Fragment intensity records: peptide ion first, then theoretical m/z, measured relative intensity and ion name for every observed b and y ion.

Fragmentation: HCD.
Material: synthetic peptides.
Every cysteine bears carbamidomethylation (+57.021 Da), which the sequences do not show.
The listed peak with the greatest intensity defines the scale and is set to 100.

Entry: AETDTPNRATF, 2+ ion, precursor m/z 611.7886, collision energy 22
mz = 166.086, I = 18, assignment = y1 | mz = 201.087, I = 49, assignment = b2 | mz = 267.134, I = 21, assignment = y2 | mz = 302.135, I = 16, assignment = b3 | mz = 338.171, I = 3, assignment = y3 | mz = 353.188, I = 3, assignment = y6++ | mz = 403.711, I = 4, assignment = y7++ | mz = 417.162, I = 12, assignment = b4 | mz = 443.207, I = 1, assignment = b8++ | mz = 461.225, I = 1, assignment = y8++
mz = 478.725, I = 8, assignment = b9++ | mz = 494.272, I = 2, assignment = y4 | mz = 511.749, I = 31, assignment = y9++ | mz = 518.209, I = 38, assignment = b5 | mz = 529.249, I = 40, assignment = b10++ | mz = 576.270, I = 4, assignment = y10++ | mz = 608.315, I = 4, assignment = y5 | mz = 615.262, I = 1, assignment = b6 | mz = 705.368, I = 100, assignment = y6 | mz = 729.305, I = 1, assignment = b7
mz = 806.416, I = 28, assignment = y7 | mz = 885.406, I = 6, assignment = b8 | mz = 921.442, I = 22, assignment = y8 | mz = 956.443, I = 19, assignment = b9 | mz = 1022.490, I = 42, assignment = y9 | mz = 1057.491, I = 13, assignment = b10 | mz = 1151.533, I = 1, assignment = y10

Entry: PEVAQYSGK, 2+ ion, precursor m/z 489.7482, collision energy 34
mz = 147.113, I = 73, assignment = y1 | mz = 204.134, I = 29, assignment = y2 | mz = 227.103, I = 100, assignment = b2 | mz = 291.166, I = 22, assignment = y3 | mz = 454.230, I = 46, assignment = y4 | mz = 582.288, I = 24, assignment = y5 | mz = 653.325, I = 53, assignment = y6 | mz = 752.394, I = 69, assignment = y7 | mz = 881.436, I = 60, assignment = y8

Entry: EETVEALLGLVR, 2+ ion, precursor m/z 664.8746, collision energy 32
mz = 175.119, I = 19, assignment = y1 | mz = 259.092, I = 21, assignment = b2 | mz = 274.187, I = 6, assignment = y2 | mz = 360.140, I = 15, assignment = b3 | mz = 387.271, I = 5, assignment = y3 | mz = 444.293, I = 41, assignment = y4 | mz = 557.377, I = 42, assignment = y5 | mz = 670.461, I = 34, assignment = y6 | mz = 741.498, I = 60, assignment = y7 | mz = 870.541, I = 100, assignment = y8
mz = 969.609, I = 24, assignment = y9 | mz = 1070.657, I = 28, assignment = y10

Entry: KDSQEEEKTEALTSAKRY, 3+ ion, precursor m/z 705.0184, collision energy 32
mz = 182.081, I = 4, assignment = y1 | mz = 244.129, I = 14, assignment = b2 | mz = 269.161, I = 1, assignment = y4++ | mz = 312.677, I = 2, assignment = y5++ | mz = 331.161, I = 4, assignment = b3 | mz = 338.182, I = 6, assignment = y2 | mz = 363.201, I = 12, assignment = y6++ | mz = 419.743, I = 6, assignment = y7++ | mz = 455.261, I = 9, assignment = y8++ | mz = 459.220, I = 4, assignment = b4
mz = 466.277, I = 10, assignment = y3 | mz = 487.725, I = 2, assignment = b8++ | mz = 519.783, I = 5, assignment = y9++ | mz = 537.314, I = 15, assignment = y4 | mz = 538.249, I = 10, assignment = b9++ | mz = 570.306, I = 11, assignment = y10++ | mz = 588.262, I = 11, assignment = b5 | mz = 602.770, I = 15, assignment = b10++ | mz = 624.346, I = 48, assignment = y5 | mz = 634.354, I = 10, assignment = y11++
mz = 638.289, I = 16, assignment = b11++ | mz = 694.831, I = 12, assignment = b12++ | mz = 698.875, I = 7, assignment = y12++ | mz = 717.305, I = 12, assignment = b6 | mz = 725.394, I = 100, assignment = y6 | mz = 745.354, I = 3, assignment = b13++ | mz = 763.396, I = 8, assignment = y13++ | mz = 827.918, I = 12, assignment = y14++ | mz = 838.478, I = 42, assignment = y7 | mz = 846.348, I = 23, assignment = b7
mz = 888.437, I = 1, assignment = b16++ | mz = 891.947, I = 3, assignment = y15++ | mz = 909.515, I = 37, assignment = y8 | mz = 935.463, I = 25, assignment = y16++ | mz = 974.443, I = 15, assignment = b8 | mz = 992.977, I = 27, assignment = y17++ | mz = 1038.558, I = 20, assignment = y9 | mz = 1075.490, I = 2, assignment = b9 | mz = 1139.605, I = 17, assignment = y10 | mz = 1204.533, I = 2, assignment = b10
mz = 1267.700, I = 3, assignment = y11 | mz = 1275.570, I = 3, assignment = b11 | mz = 1388.654, I = 2, assignment = b12

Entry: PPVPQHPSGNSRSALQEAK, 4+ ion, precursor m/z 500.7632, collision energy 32
mz = 147.113, I = 14, assignment = y1 | mz = 195.113, I = 3, assignment = b2 | mz = 218.150, I = 28, assignment = y2 | mz = 294.181, I = 13, assignment = b3 | mz = 328.679, I = 9, assignment = b6++ | mz = 347.193, I = 3, assignment = y3 | mz = 391.234, I = 2, assignment = b4 | mz = 448.900, I = 32, assignment = y13+++ | mz = 449.233, I = 20, assignment = b9++ | mz = 471.573, I = 3, assignment = b14+++
mz = 475.251, I = 2, assignment = y4 | mz = 494.587, I = 12, assignment = y14+++ | mz = 506.254, I = 1, assignment = b10++ | mz = 509.267, I = 6, assignment = b15+++ | mz = 519.293, I = 33, assignment = b5 | mz = 537.273, I = 2, assignment = y15+++ | mz = 551.953, I = 9, assignment = b16+++ | mz = 552.294, I = 9, assignment = y10++ | mz = 569.624, I = 68, assignment = y16+++ | mz = 580.805, I = 11, assignment = y11++
mz = 588.335, I = 2, assignment = y5 | mz = 594.968, I = 9, assignment = b17+++ | mz = 602.647, I = 6, assignment = y17+++ | mz = 624.321, I = 32, assignment = y12++ | mz = 634.998, I = 6, assignment = y18+++ | mz = 656.352, I = 23, assignment = b6 | mz = 659.372, I = 2, assignment = y6 | mz = 672.847, I = 100, assignment = y13++ | mz = 706.855, I = 2, assignment = b14++ | mz = 741.376, I = 25, assignment = y14++
mz = 763.397, I = 5, assignment = b15++ | mz = 805.406, I = 3, assignment = y15++ | mz = 827.426, I = 6, assignment = b16++ | mz = 853.932, I = 34, assignment = y16++ | mz = 891.948, I = 3, assignment = b17++ | mz = 903.466, I = 2, assignment = y17++ | mz = 1160.602, I = 1, assignment = y11 | mz = 1247.634, I = 3, assignment = y12 | mz = 1344.687, I = 6, assignment = y13 | mz = 1481.745, I = 1, assignment = y14